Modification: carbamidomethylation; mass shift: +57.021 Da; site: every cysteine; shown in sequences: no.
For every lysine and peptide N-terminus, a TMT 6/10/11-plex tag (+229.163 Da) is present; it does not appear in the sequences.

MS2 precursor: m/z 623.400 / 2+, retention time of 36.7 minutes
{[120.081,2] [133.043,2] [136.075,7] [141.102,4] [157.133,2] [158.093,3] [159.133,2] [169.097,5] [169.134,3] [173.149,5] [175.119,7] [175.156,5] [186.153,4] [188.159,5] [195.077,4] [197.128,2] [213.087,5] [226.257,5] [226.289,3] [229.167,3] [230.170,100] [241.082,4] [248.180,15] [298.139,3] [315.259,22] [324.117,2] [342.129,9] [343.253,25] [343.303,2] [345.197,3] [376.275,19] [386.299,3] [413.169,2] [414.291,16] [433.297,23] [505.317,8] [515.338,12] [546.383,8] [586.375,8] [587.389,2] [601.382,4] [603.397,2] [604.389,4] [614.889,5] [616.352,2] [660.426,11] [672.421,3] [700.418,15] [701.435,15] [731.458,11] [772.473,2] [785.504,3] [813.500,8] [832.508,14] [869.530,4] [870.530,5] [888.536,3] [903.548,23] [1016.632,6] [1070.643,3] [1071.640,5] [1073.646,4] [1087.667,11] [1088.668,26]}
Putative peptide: IATANLGK
Certainty: high, 99%
PTMs: only the fixed ones; Theoretical neutral mass: 1244.7858 Da; Matched intensity: 60%; Cleavages seen: 7 of 7; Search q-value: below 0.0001; Species: Homo sapiens; Observed mass: 1244.785 Da; Stretches of unproven order: none
Peak labels: 230.170 -> intact tag | 315.259 -> a1 | 343.253 -> b1 | 376.275 -> y1 | 386.299 -> a2 | 414.291 -> b2 | 433.297 -> y2 | 515.338 -> b3 | 546.383 -> y3 | 586.375 -> b4 | 614.889 -> precursor-NH3 2+ | 660.426 -> y4 | 672.421 -> a5 | 700.418 -> b5 | 731.458 -> y5 | 785.504 -> a6 | 813.500 -> b6 | 832.508 -> y6 | 870.530 -> b7 | 903.548 -> y7

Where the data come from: The sample material stems from Homo sapiens. Experimental condition: strain: SaOS-2; material: osteosarcoma cells; tmt mix: MST4 overexpression and empty vector control, three replicates each. Protease: trypsin. Data were collected with HCD fragmentation on Orbitrap Fusion.